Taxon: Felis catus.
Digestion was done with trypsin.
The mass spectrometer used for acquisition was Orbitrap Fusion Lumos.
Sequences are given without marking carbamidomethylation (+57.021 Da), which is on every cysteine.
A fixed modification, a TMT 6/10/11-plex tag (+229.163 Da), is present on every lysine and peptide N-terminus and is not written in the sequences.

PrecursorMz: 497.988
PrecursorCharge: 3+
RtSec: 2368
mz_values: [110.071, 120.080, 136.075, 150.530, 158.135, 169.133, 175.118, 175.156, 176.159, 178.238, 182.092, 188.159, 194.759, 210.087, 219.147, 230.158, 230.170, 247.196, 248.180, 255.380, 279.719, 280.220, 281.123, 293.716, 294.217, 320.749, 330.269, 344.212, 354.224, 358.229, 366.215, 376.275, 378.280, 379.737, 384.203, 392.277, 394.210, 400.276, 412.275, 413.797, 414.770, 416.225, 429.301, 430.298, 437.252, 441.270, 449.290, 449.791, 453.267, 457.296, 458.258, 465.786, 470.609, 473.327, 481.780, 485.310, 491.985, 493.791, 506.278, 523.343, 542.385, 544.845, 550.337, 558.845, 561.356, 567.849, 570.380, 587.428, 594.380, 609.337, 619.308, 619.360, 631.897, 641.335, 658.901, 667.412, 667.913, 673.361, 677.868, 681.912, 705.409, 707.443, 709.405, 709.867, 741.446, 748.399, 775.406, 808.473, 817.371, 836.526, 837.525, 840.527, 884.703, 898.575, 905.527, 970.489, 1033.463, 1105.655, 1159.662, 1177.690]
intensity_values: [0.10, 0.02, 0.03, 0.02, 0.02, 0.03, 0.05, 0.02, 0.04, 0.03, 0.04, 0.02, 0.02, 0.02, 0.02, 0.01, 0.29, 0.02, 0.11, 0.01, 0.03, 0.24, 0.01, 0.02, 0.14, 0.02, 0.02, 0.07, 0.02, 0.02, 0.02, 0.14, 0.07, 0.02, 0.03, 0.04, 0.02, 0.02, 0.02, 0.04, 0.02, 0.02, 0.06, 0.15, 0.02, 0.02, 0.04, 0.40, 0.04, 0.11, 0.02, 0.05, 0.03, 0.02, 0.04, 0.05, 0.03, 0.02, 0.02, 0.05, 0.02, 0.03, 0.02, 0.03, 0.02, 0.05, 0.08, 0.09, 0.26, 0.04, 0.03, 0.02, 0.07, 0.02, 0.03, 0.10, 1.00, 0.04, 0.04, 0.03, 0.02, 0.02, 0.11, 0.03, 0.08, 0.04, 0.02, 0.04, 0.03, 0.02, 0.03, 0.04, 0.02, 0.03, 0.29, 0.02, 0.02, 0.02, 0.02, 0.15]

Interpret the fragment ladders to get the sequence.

The precursor ion (m/z 497.988, charge 3+) has a neutral mass of 1490.942 Da.

From a start of water plus a proton (19.018), the y ions read from the C-terminal end:
y1 376.275: +357.257 = K(+229.16)
y2 523.343: +147.068 = F
y3 594.380: +71.037 = A
y4 709.405: +115.025 = D
y5 808.473: +99.068 = V
y6 905.527: +97.054 = P
MH+ exceeds the last y ion by 586.42, corresponding to K(+229.16) with the terminal +229.16

For the b series, read from the N-terminus and start from a proton (1.007):
b1 587.428: +586.421 = K(+229.16) with the terminal +229.16
b(n) 898.575: +311.147 = an open gap
Mass difference, last b ion to MH+ minus H2O: 575.36 = an open gap

The spectrum is assigned to KPVDAFK, calculated mass 1490.943 Da.

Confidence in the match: confident
Peak labels:
376.275: y1+
523.343: y2+
594.380: y3+
709.405: y4+
808.473: y5+
905.527: y6+
453.267: y6++
587.428: b1+
294.217: b1++
392.277: b3++
898.575: b4+
449.791: b4++
485.310: b5++
558.845: b6++
491.985: p-H2O+++
120.080: imm. F
230.170: tag ion